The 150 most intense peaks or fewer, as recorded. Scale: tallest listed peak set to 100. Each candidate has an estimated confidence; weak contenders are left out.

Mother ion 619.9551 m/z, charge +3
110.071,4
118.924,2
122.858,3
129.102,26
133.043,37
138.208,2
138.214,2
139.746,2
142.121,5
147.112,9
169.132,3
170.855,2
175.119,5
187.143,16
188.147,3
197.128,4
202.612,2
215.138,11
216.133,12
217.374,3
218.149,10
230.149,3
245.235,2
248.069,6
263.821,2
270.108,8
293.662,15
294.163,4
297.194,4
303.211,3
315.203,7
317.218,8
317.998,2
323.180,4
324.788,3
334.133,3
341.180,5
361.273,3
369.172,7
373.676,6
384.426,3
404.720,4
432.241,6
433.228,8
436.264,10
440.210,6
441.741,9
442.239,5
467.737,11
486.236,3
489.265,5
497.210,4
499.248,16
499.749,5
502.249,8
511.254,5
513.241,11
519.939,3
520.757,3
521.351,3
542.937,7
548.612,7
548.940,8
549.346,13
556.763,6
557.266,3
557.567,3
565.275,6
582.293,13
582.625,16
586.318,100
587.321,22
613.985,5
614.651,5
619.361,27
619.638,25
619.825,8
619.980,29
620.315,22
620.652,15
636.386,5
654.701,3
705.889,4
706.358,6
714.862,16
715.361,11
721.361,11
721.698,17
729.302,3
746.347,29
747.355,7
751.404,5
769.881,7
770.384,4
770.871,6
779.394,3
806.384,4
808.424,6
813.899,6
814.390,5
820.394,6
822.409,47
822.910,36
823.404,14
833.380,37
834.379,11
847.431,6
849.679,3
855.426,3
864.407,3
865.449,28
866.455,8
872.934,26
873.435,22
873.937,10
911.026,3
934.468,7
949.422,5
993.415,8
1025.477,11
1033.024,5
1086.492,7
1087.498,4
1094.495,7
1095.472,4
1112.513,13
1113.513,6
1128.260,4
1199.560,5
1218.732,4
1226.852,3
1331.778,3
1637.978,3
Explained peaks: 147.112 [y1 +K], 218.149 [y2 +A], 317.218 [y3 +V], 432.241 [y4 +D], 489.265 [y5 +G], 586.318 [y6 +P], 293.662 [y6^2+], 746.347 [y7 +C[+57.0215]], 373.676 [y7^2+], 833.380 [y8 +S], 993.415 [y9 +C[+57.0215]], 497.210 [y9^2+], 323.180 [b3 +KGH], 436.264 [b4 +I], 549.346 [b5 +I], 636.386 [b6 +S], 751.404 [b7 +D], 808.424 [b8 +G], 404.720 [b8^2+], 865.449 [b9 +G], 433.228 [b9^2+], 1025.477 [b10 +C[+57.0215]], 513.241 [b10^2+], 1112.513 [b11 +S], 556.763 [b11^2+], 129.102 [y1-H2O], 847.431 [b9-H2O], 1094.495 [b11-H2O], 1095.472 [b11-NH3], 521.351 [a5], 248.069 [internal C[+57.0215]S], 270.108 [internal PGD], 440.210 [internal PGDVA], 110.071 [Imm-H], 133.043 [Imm-C(cam)], 294.163 [y6^2+ isotope], 557.266 [b11^2+ isotope], 587.321 [y6 isotope], 747.355 [y7 isotope], 834.379 [y8 isotope], 866.455 [b9 isotope], 1113.513 [b11 isotope]
Candidate: KGHIISDGGC[+57.0215]SC[+57.0215]PGDVAK
Estimated confidence: almost certain
Not ruled out: none close
PTMs: carbamidomethylation on C10 and carbamidomethylation on C12
Molecular formula: C75H124N24O27S2
Error: -4.0 ppm
Species: Homo sapiens
Order not fixed by the main ion series: K1-H3

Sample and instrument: The sample originates from Homo sapiens. The fragmentation method was HCD.